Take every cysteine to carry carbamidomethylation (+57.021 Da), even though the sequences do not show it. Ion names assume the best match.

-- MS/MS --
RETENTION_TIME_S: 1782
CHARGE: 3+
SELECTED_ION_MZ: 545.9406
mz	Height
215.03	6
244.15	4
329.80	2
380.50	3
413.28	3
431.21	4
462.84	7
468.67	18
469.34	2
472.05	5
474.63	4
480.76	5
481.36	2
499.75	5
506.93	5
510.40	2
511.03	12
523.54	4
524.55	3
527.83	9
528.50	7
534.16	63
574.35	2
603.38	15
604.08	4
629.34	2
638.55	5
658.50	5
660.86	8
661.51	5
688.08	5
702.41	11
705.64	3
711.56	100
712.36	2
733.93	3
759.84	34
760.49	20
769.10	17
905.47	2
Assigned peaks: 244.15 y2, 658.50 y5, 329.80 y5++, 511.03 y9++, 603.38 y11++, 660.86 y12++, 711.56 y13++, 769.10 y14++, 215.03 b2, 431.21 b4, 468.67 y13-H2O+++, 413.28 b4-H2O, 702.41 y13-H2O++ or a8, 759.84 y14-H2O++ or y6
Assignment: VDTN[Deamidated]GKGGFTWEVPK (0.98)
Modified residues: deamidation on N4
Molecular formula: C74H110N18O24
Theoretical neutral mass: 1634.7940 Da
Matched intensity: 57%
Observed mass: 1634.800 Da

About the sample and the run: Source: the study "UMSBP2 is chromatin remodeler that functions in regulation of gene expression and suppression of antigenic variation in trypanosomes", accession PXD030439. Sample organism: Trypanosoma brucei. Sample details: material: cell lysate; treatment: affinity pull-down with TbUMSBP2 bait; extract: high-salt eluate, SDS-PAGE gel band, tryptic digest. Peptides were produced with trypsin as the protease. How were the spectra acquired? On LTQ Orbitrap, using CID. The fragment scans are low resolution (about ±0.5 m/z).